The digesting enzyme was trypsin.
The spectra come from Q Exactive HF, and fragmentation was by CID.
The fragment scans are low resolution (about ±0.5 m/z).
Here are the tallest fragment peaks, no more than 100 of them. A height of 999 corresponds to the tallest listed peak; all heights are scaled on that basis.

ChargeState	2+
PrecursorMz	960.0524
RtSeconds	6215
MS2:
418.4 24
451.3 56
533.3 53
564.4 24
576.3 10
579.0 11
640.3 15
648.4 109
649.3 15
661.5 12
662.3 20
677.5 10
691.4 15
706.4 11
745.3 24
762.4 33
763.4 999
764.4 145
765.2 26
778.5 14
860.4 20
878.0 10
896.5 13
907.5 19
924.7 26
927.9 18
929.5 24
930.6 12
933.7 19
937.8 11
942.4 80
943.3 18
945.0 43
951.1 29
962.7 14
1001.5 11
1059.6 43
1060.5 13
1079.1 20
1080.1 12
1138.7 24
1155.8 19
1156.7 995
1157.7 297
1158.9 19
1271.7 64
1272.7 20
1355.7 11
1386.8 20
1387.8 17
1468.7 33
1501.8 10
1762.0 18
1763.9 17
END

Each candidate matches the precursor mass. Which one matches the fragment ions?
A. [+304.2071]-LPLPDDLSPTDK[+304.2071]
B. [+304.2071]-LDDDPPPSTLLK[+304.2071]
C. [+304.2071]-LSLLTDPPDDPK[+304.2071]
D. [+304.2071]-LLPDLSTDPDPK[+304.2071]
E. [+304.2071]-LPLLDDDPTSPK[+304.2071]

Which one? B, [+304.2071]-LDDDPPPSTLLK[+304.2071].

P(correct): 99%
Peak annotations: y1+ at 451.3, y2+ at 564.4, y3+ at 677.5, y4+ at 778.5, y7+ at 1059.6, y8+ at 1156.7, y9+ at 1271.7, b1+ at 418.4, b2+ at 533.3, b3+ at 648.4, b4+ at 763.4, b5+ at 860.4, b10+ at 1355.7, b11+ at 1468.7, y8-H2O+ at 1138.7, b4-H2O+ at 745.3, a6+ at 929.5, prec-H2O++ at 951.1, b3+ iso1 at 649.3, b4+ iso1 at 764.4, y7+ iso1 at 1060.5, y8+ iso1 at 1157.7, y9+ iso1 at 1272.7